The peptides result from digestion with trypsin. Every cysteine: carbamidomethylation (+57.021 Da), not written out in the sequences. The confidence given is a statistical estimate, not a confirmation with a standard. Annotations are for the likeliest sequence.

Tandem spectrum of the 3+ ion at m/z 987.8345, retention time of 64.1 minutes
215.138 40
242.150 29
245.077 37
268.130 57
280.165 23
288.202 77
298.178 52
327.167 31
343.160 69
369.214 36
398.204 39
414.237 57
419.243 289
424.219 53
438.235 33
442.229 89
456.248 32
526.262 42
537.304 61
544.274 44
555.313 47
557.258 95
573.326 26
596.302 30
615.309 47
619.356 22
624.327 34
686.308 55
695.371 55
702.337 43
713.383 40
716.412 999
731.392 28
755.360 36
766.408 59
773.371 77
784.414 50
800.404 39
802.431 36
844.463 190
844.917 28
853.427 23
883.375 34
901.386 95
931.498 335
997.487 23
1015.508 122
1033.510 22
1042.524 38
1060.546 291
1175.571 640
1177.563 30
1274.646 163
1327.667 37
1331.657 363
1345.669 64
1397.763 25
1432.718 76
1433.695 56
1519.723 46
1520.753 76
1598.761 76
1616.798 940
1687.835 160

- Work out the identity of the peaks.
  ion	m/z
y2+ +LR	288.202
y3+ +M	419.243
y5+ +TV	619.356
y6+ +P	716.412
y7+ +Q	844.463
y8+ +S	931.498
y9+ +E	1060.546
y10+ +D	1175.571
y12+ +GV	1331.657
y13+ +T	1432.718
y14+ +S	1519.723
y15+ +P	1616.798
b2+ +IT	215.138
b6+	573.326
b8+ +SA	731.392
b9+ +A	802.431
b12+ +SGS	1033.510
b14+ +IQ	1274.646
b15+ +A	1345.669
b19+	1687.835
y9-H2O+	1042.524
y15-H2O+	1598.761
b3-H2O+	298.178
b4-H2O+	369.214
b5-H2O+	456.248
b6-H2O+	555.313
b8-H2O+	713.383
b9-H2O+	784.414
b12-H2O+	1015.508
b15-H2O+	1327.667
IQ internal	242.150
DE internal	245.077
QPT internal	327.167
PSTG internal	343.160
PSTGV internal	442.229
PSTGVD internal	557.258

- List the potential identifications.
  * ITTASVSAASGSIQAPSTGVDESQPTVMLR (firm, 99%)

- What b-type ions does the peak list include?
  b2, b6, b8, b9, b12, b14, b15 and b19.

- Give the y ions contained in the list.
  y2, y3, y5, y6, y7, y8, y9, y10, y12, y13, y14 and y15.